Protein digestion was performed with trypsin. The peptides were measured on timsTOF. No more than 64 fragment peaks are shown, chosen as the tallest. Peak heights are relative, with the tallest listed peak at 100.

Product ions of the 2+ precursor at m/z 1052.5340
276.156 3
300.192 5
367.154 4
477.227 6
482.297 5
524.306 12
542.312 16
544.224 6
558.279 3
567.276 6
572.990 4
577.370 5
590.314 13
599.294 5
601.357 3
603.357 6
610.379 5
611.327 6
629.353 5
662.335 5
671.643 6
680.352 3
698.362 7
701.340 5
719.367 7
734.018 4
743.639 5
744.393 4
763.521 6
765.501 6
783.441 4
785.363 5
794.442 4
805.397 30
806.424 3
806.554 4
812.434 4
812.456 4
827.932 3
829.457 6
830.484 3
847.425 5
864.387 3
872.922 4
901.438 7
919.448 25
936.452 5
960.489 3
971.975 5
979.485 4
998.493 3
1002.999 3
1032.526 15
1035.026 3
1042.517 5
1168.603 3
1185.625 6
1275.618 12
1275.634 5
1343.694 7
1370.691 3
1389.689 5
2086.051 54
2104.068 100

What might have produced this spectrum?
VLSLESSINELNSQLNESK, probability 99%

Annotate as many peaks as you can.
2104.07 is precursor | 805.40 is y_7 | 919.45 is y_8 | 542.31 is b_5 | 1032.53 is y_9 | 590.31 is y_5 | 1275.62 is y_11 | 524.31 is b_5-H2O | 901.44 is y_8-H2O | 698.36 is b_7-H2O | 611.33 is b_6-H2O | 829.46 is b_8 | 1185.63 is b_11 | 477.23 is y_4 | 629.35 is b_6 | 701.34 is y_6-NH3 | 300.19 is b_3 | 1003.00 is y_18^2+ | 1370.69 is y_12-H2O | 1168.60 is b_11-NH3